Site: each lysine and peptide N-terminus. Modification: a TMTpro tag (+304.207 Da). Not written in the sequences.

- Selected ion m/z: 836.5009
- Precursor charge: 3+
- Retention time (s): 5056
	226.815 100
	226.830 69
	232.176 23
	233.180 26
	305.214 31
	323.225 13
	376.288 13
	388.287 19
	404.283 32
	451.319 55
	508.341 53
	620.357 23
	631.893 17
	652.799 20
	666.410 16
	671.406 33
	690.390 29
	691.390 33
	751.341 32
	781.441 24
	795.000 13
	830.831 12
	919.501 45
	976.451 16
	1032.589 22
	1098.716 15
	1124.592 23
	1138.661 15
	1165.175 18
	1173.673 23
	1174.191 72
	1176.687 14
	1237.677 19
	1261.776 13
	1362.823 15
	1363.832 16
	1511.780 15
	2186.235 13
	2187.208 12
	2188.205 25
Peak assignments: y1 +K = 451.319, y4 +TNK = 1098.716, y5 +Y = 1261.776, y6 +T = 1362.823, y8 2+ +IL = 795.000, b1 +V = 404.283, b3 +SQ[+0.9840] = 620.357, b4 +A = 691.390, b6 +LD = 919.501, b7 +I = 1032.589, a1 = 376.288, precursor-NH3 3+ = 830.831, intact tag = 305.214, y6 isotope = 1363.832
Top candidate: VSQ[+0.9840]ALDILTYTNKK
Probability correct: 98%
Could also be: -
Theoretical neutral mass: 2506.4828 Da
Share of listed intensity explained: 31%
Bonds covered: 9 of 13
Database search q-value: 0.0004
Precursor neutral mass: 2506.481 Da
Residues the ladder does not order: S2-Q3, L5-D6, T11-K13

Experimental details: The protein sample was treated with trypsin for digestion. Measured on Orbitrap Fusion Lumos.